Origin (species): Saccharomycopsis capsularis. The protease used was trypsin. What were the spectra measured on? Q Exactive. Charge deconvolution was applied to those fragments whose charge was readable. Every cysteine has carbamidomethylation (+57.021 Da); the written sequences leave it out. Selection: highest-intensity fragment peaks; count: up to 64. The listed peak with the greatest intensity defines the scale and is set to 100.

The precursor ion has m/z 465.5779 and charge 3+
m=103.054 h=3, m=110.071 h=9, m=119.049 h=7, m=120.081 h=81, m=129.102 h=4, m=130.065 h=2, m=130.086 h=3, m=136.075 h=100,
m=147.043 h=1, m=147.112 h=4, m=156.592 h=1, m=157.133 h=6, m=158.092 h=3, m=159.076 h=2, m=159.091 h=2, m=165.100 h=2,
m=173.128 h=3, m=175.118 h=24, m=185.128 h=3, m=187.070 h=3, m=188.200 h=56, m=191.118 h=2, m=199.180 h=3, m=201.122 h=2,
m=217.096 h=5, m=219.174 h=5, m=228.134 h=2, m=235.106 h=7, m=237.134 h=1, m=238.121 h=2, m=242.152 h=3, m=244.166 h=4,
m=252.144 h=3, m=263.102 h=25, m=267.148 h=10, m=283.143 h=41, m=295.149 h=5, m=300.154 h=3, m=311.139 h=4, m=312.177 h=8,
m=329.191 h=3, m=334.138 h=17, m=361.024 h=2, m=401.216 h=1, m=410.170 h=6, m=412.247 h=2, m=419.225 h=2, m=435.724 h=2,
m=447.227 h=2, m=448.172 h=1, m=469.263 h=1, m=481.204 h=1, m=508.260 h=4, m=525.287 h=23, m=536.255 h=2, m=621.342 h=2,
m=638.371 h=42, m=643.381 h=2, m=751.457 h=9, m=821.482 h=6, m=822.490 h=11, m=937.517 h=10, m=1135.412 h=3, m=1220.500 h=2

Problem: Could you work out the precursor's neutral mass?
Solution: Take the m/z, subtract 1.00728, multiply what remains by 3, and you get 1393.712 Da.

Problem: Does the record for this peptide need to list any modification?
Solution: The answer is no.

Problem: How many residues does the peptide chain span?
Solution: Its length is 11 residues.

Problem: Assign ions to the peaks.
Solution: 175.118 [y1], 312.177 [y2], 156.592 [y2²⁺], 525.287 [y4], 638.371 [y5], 751.457 [y6], 822.490 [y7], 937.517 [y8], 469.263 [y8²⁺], 311.139 [b2], 158.092 [y1-NH3], 295.149 [y2-NH3], 508.260 [y4-NH3], 621.342 [y5-NH3], 283.143 [a2], 157.133 [internal-AI-CO], 159.076 [internal-DA-CO], 185.128 [internal-AI], 187.070 [internal-DA], 228.134 [internal-LN], 235.106 [internal-FD-CO], 237.134 [internal-VH], 263.102 [internal-FD], 300.154 [internal-DAI], 334.138 [internal-FDA], 410.170 [internal-FFD], 481.204 [internal-FFDA], 110.071 [immonium H], 120.081 [immonium F], 136.075 [immonium Y]

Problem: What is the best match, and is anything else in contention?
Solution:
#1 YFFDAILNVHR (99%)